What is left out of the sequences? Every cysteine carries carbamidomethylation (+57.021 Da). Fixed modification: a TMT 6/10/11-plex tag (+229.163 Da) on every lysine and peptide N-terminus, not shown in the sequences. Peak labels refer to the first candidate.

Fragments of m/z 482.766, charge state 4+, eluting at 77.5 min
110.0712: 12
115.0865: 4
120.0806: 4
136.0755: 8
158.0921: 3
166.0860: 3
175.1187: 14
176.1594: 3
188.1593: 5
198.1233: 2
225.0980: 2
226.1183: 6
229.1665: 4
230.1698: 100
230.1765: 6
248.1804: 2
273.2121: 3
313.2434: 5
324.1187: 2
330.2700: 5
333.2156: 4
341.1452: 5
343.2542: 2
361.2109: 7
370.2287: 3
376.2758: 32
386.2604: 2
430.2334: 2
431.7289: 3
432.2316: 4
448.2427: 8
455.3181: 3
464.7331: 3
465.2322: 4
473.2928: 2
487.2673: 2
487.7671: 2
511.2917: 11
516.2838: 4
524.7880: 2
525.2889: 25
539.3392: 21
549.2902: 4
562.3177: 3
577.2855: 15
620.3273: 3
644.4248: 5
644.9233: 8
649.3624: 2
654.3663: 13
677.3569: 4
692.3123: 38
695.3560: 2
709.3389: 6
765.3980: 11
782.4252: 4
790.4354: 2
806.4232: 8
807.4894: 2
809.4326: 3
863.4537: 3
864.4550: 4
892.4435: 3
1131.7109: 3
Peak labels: 136.0755 Imm-Y, 198.1233 internal PQ-CO, 226.1183 internal PQ, 230.1698 intact tag, 333.2156 a1+, 341.1452 internal PQD, 361.2109 b1+, 376.2758 y1+, 430.2334 b2-H2O+, 431.7289 y5-NH3++, 432.2316 y5-NH3++ M+1, 448.2427 b2+, 455.3181 internal KP, 473.2928 internal DK, 516.2838 b5-H2O++, 525.2889 b5++, 539.3392 y2+, 549.2902 a3+, 577.2855 b3+, 654.3663 y3+, 692.3123 b4+, 695.3560 b8++, 765.3980 y4-NH3+, 782.4252 y4+
Best match: MSEDKPQDYK - secure, 99%
PTMs: only the fixed ones | Elemental formula: C76[13C]12H141N16[15N]3O26S | Calculated mass: 1927.0329 Da | Explained intensity: 66% | Cleavages seen: 9 of 9 | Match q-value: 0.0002 | Order not shown by the fragments: none

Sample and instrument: The sample was taken from Sus scrofa domesticus. Conditions of this sample: material: lung tissue; tmt mix: control and hydrogen sulfide inhalation lung samples; fraction: fraction 4. Protease for the digest: trypsin. How were the spectra acquired? On Orbitrap Fusion Lumos, using HCD.